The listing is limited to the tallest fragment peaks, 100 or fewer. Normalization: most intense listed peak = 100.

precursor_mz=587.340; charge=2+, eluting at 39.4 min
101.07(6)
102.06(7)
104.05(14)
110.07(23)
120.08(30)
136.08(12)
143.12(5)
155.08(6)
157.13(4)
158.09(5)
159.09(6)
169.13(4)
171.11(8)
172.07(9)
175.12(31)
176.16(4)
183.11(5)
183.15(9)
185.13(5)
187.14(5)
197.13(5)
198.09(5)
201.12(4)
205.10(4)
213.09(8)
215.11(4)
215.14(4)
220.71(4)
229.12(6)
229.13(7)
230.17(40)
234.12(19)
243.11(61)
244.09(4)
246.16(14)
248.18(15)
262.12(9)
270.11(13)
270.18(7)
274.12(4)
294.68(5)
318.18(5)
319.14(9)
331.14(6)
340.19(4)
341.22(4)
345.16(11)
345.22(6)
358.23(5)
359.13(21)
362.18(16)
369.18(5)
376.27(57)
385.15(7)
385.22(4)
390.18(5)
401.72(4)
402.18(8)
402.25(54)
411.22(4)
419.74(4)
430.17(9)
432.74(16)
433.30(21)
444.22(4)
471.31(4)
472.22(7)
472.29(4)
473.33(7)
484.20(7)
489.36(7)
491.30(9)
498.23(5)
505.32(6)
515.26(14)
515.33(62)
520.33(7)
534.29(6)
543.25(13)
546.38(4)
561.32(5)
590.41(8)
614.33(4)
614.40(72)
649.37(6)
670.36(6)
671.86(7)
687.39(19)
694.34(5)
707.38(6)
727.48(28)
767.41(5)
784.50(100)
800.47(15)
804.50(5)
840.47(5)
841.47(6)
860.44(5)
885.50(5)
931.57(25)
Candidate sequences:
1) AGNFGLVLGVAR	almost certain
PTMs: none | Molecular formula: C53H88N16O14 | Monoisotopic mass: 1172.6666 Da | Explained intensity: 51% | Protein match: Beta-phosphoglucomutase (DQK91_13155, A0A6P1ZF19) | Location: 208-219 | Protein's organism: Oceanidesulfovibrio marinus | Measured neutral mass: 1172.665 Da | Residues whose order the peaks leave open: A1-N3
Identified fragments: a2 = 101.07, Imm-F = 120.08, GL-CO internal = 143.12, y1-NH3 = 158.09, GL internal = 171.11, GN internal = 172.07, y1 = 175.12, FG internal = 205.10, a3 = 215.11, y2-NH3 = 229.13, NF-CO internal = 234.12, b3 = 243.11, y2 = 246.16, NF internal = 262.12, GLV internal = 270.18, FGL internal = 318.18, GNF internal = 319.14, LGVA internal = 341.22, y3 = 345.22, a4 = 362.18, y4-NH3 = 385.22, b4 = 390.18, y4 = 402.25, b5-NH3 = 430.17, y5 = 515.33, b6-NH3 = 543.25, y6 = 614.40, y7 = 727.48, y8 = 784.50, y9 = 931.57

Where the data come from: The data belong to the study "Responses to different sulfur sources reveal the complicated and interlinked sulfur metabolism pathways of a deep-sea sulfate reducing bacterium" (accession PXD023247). The sample comes from Oceanidesulfovibrio marinus. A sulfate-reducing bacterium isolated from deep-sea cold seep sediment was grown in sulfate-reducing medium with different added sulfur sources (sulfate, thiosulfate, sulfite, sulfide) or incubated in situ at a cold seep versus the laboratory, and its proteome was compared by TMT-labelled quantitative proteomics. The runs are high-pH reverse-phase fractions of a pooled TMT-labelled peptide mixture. Recorded for this sample: run type: fraction series; strain: CS1; material: cells. The proteins had been digested by trypsin. Acquisition: HCD on Q Exactive Plus.